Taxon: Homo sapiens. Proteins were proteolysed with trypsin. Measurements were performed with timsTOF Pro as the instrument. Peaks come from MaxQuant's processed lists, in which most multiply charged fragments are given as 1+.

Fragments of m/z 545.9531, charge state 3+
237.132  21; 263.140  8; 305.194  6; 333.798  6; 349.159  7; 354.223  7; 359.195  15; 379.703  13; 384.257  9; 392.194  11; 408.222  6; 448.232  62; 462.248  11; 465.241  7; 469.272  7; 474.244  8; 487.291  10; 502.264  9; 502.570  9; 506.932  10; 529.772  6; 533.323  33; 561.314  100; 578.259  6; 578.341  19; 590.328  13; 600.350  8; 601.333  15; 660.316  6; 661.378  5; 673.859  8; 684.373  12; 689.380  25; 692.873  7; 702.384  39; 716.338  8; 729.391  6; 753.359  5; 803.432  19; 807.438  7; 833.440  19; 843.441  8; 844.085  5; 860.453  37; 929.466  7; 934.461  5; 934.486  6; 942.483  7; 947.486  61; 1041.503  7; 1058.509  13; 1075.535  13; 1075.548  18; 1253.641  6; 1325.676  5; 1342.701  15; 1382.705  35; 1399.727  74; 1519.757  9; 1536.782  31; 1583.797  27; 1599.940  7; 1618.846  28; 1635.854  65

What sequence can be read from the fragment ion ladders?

The uncharged mass of the precursor at m/z 545.9531 (3+) is 1634.837 Da.

Reading from the C-terminal end, the y series starts at water plus a proton (19.018):
y? 359.195: +340.177 = a gap that this step does not resolve
y? 487.291: +128.096 = K
y? 601.333: +114.042 = N
y? 702.384: +101.051 = T
y? 803.432: +101.048 = T
y? 860.453: +57.021 = G
y? 947.486: +87.033 = S
y? 1075.535: +128.049 = Q
y? 1342.701: +267.166 = a gap that this step does not resolve
y? 1399.727: +57.026 = G
y? 1536.782: +137.055 = H
Final y -> MH+: 99.06 = V

Reading from the N-terminal end, the b series starts at a proton (1.007):
b2 237.132: +236.125 = perhaps H + V (order unknown)
b? 448.232: +211.100 = perhaps N + P (order unknown)
b? 561.314: +113.082 = L/I
b? 689.380: +128.066 = Q
b? 833.440: +144.060 = perhaps G + S (order unknown)
b? 934.486: +101.046 = T

Given the precursor mass, the b ion at 448.232 and the y ion at 1342.701 break bonds that are 154.08 apart: perhaps G + P (order unknown)

From these steps alone: VHG{154.08}LQSGTTNK{340.177}. I and L are not distinguished.

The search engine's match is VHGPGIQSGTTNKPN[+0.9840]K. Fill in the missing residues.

PG accounts for the 154.08 gap (calc. 154.074).
PN[+0.9840]K accounts for the 340.177 gap (calc. 340.175).
Total: 1634.838 Da calculated, 1634.837 Da from the precursor.

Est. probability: 0.95
Peak labels: 237.132 [b2] | 359.195 [y3] | 379.703 [b8-H2O 2+] | 448.232 [b5] | 465.241 [y9-H2O 2+] | 474.244 [y9 2+] | 487.291 [y4] | 529.772 [y10-NH3 2+] | 533.323 [a6] | 561.314 [b6] | 601.333 [y5] | 661.378 [a7] | 684.373 [y6-H2O] | 689.380 [b7] | 702.384 [y6] | 803.432 [y7] | 833.440 [b9] | 860.453 [y8] | 929.466 [y9-H2O] | 934.486 [b10] | 947.486 [y9] | 1058.509 [y10-NH3] | 1075.535 [y10] | 1325.676 [y13-NH3] | 1342.701 [y13] | 1382.705 [y14-NH3] | 1399.727 [y14] | 1519.757 [y15-NH3] | 1536.782 [y15] | 1635.854 [precursor]